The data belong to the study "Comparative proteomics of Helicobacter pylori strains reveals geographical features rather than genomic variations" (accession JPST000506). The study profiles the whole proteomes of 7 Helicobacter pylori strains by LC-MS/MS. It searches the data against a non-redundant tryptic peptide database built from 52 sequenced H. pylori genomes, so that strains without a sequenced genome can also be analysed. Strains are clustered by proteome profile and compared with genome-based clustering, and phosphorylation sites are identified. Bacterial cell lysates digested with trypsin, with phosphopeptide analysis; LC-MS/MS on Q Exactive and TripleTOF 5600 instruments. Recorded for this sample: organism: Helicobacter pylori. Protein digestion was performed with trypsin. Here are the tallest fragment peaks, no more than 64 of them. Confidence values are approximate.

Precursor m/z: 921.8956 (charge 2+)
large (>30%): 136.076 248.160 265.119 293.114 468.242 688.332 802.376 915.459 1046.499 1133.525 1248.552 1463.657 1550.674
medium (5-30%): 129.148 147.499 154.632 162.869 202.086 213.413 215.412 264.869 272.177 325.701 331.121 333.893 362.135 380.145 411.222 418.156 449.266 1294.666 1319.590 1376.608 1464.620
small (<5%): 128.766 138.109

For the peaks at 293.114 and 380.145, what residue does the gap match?
A difference of 87.031 is observed; it matches serine (S), residue mass 87.032.

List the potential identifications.
YESSGADSMINGYGYTK
ID confidence: 0.99

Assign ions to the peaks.
y2 (248.160), y3 (411.222), y4 (468.242), y6 (688.332), y7 (802.376), y8 (915.459), y9 (1046.499), y10 (1133.525), y11 (1248.552), y12 (1319.590), y13 (1376.608), y14 (1463.657), y15 (1550.674), b2 (293.114), b3 (380.145), b3-H2O (362.135), a2 (265.119), imm Y (136.076)

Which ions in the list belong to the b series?
b2 and b3.

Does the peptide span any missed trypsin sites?
Zero.

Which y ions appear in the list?
y2, y3, y4, y6, y7, y8, y9, y10, y11, y12, y13, y14 and y15.